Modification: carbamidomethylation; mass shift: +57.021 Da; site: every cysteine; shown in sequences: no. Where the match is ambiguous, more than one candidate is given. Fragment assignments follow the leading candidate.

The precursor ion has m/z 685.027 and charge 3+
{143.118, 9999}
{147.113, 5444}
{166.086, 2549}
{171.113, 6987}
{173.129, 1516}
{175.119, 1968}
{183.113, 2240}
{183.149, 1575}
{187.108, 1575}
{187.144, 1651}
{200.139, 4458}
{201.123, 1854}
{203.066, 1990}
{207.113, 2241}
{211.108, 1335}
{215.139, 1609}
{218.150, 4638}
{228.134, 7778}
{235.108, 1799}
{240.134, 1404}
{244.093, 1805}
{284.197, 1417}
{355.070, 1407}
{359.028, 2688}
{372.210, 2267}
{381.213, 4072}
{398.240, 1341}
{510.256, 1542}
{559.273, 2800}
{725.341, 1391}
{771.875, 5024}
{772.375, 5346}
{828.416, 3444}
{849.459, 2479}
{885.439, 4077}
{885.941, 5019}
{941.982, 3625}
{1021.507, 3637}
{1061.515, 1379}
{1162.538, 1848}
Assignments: 143.118 is a2; 228.134 is internal IN; 171.113 is b2; 147.113 is y1; 772.375 is y13++ 13C; 771.875 is y13++; 885.941 is y15++ 13C; 218.150 is y2; 200.139 is y2-H2O; 885.439 is y15++; 381.213 is y3; 941.982 is y16++; 828.416 is y14++; 207.113 is internal YA-CO; 201.123 is y2-NH3; 235.108 is internal YA; 510.256 is y4; 284.197 is b3; 398.240 is b4
Peptide: AVINLGFIDRN[+0.9840]ESIEYAK - 80%
Neutral mass: 2052.059 Da

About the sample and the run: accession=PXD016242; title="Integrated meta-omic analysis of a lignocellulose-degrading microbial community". Sample details: organism: SEM1b microbial consortium (Ruminiclostridium thermocellum, Coprothermobacter proteolyticus, Methanothermobacter thermautotrophicus and others); material: cells from culture; medium: spruce cellulose medium; time: 23 h. Protein cleavage by trypsin. Measured on Q Exactive (HCD).